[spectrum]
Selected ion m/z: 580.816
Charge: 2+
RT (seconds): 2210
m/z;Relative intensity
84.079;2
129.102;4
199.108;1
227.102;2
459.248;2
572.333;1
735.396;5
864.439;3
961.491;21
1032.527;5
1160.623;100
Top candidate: KAPEYLHRF
ID confidence: 99%
Mods: none | Molecular formula: C55H81N15O13 | Theoretical neutral mass: 1159.6138 Da | Intensity explained: 93% | Backbone bonds with an ion: 6 of 8 | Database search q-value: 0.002 | Protein match: Ras GTPase-activating protein-binding protein 2 (G3BP2, Q9UN86) | Position in protein: 25-33 | Organism: Homo sapiens | Precursor neutral mass: 1159.617 Da | Stretches of unproven order: H7-F9
Ions assigned:
ion	m/z
y3	459.248
y4	572.333
y5	735.396
y6	864.439
y7	961.491
y8	1032.527
prec	1160.623

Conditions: The analysed material came from Homo sapiens. Conditions of this sample: run type: fraction series; strain: SK-N-MC expressing HLA-A*02:01; material: cells; health: Ewing sarcoma; treatment: untreated; extract: HLA class I peptides (bb7.2 immunoprecipitation); fraction: 8. There was no protease digestion in this experiment. The instrument in this experiment was Orbitrap Fusion.